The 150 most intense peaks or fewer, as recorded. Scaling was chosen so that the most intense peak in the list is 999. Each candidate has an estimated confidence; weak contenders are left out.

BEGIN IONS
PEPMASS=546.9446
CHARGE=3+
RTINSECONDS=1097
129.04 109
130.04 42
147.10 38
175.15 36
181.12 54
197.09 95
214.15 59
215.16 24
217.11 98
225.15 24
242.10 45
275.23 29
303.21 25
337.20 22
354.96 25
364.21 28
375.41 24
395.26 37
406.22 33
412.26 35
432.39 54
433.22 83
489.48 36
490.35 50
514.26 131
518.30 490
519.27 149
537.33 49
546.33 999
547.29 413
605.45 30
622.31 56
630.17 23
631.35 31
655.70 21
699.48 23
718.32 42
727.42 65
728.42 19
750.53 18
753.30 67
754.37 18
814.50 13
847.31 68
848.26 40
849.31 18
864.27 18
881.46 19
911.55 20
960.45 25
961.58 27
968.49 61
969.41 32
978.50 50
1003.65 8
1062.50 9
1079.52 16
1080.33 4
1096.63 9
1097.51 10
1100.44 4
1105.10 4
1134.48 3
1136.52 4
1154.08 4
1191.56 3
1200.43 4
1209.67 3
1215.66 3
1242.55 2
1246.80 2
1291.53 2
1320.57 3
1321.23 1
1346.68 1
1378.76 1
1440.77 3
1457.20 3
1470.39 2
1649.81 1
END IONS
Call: QISTLQSQMTDMKK
Certainty: high, 99%
Formula: C67H119N19O24S2 | Error: +0.2 ppm
Fragment assignments: y1-18 at 129.04, y1 at 147.10, a2 at 214.15, b2-17 at 225.15, b2 at 242.10, y2 at 275.23, y3 at 406.22, b4-18 at 412.26, y7-18(2+) at 432.39, y10(2+) at 605.45, y5 at 622.31, y11(2+) at 655.70, y12(2+) at 699.48, y6 at 753.30, y6 13C at 754.37, y7 at 881.46, y8 at 968.49, y8 13C at 969.41, y9-17 at 1079.52, y9-17 13C at 1080.33, y10 at 1209.67

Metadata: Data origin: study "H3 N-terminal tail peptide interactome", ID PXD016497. Sample organism: Xenopus laevis. Sample conditions: material: egg extract; extract: biotinylated H3.3 N-terminal tail peptide pull-down, streptavidin beads. Protease used: trypsin. How were the spectra acquired? On Orbitrap Fusion, using HCD. Low-resolution MS/MS; allow 0.5 m/z on fragment masses.